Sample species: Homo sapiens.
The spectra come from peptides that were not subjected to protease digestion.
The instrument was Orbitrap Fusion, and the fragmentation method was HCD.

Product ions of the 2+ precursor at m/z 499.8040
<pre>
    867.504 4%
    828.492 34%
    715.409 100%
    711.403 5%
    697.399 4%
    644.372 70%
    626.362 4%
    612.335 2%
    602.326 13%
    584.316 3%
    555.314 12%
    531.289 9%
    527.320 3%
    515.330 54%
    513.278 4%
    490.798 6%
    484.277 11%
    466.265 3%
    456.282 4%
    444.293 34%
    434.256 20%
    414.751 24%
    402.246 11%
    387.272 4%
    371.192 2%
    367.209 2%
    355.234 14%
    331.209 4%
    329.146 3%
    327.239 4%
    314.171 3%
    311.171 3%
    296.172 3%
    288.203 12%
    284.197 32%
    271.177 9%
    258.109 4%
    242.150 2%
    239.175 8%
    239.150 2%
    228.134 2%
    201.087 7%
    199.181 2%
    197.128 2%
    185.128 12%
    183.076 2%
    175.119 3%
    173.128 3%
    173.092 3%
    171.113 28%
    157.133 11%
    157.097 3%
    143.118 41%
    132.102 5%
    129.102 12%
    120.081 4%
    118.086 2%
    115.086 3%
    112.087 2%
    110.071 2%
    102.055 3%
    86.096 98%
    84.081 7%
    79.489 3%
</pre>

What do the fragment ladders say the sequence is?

The precursor, m/z 499.8040 with charge state 2+, has neutral mass 997.593 Da.

y ladder as read from the C-terminus, with water plus a proton (19.018) as the base:
y1 132.102: +113.084 = L/I
y2 288.203: +156.101 = R
y3 387.272: +99.069 = V
y4 444.293: +57.021 = G
y5 515.330: +71.037 = A
y6 644.372: +129.042 = E
y7 715.409: +71.037 = A
y8 828.492: +113.083 = L/I
From the final y ion to the whole peptide (MH+): 170.11 = a gap consistent with A + V, or G + L/I

Start at 1.007 (a proton) and follow the b series from the N-terminus:
b2 171.113: +170.106 = a gap consistent with A + V, or G + L/I
b3 284.197: +113.084 = L/I
b4 355.234: +71.037 = A
b5 484.277: +129.043 = E
b6 555.314: +71.037 = A
b7 612.335: +57.021 = G
b8 711.403: +99.068 = V
b9 867.504: +156.101 = R
Going from the last b ion to the whole peptide (MH+ minus water): 113.09 = L/I

The steps fix (170.106 Da)LAEAGVRL, where a mass stands for residues that they leave open. L stands for leucine or isoleucine, which have the same mass.

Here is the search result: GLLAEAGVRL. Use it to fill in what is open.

170.106 Da is GL, whose residues add up to 170.106.
Whole peptide: calculated 997.592 Da, measured 997.593.

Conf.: firm
Annotation:
y7 715.409
imm L/I 86.096
y6 644.372
y5 515.330
a2 143.118
y8 828.492
y4 444.293
b3 284.197
b2 171.113
y8 2+ 414.751
b9 2+ 434.256
b4 355.234
internal-LA 185.128
y2 288.203
internal-GV-CO 129.102
b6 555.314
internal-LA-CO 157.133
b5 484.277
y2-NH3 271.177
internal-AE 201.087
p-H2O 2+ 490.798
y1 132.102
b8 711.403
y3 387.272
y6-H2O 626.362
a4 327.239
y7-H2O 697.399
b9 867.504
internal-EAG 258.109
a5 456.282
internal-AE-CO 173.092
internal-LAE 314.171
internal-AEAG 329.146
a6 527.320
internal-GV 157.097
imm E 102.055
b5-H2O 466.265
imm R-NH3 112.087
b7 612.335
internal-AE-H2O 183.076
internal-AGV 228.134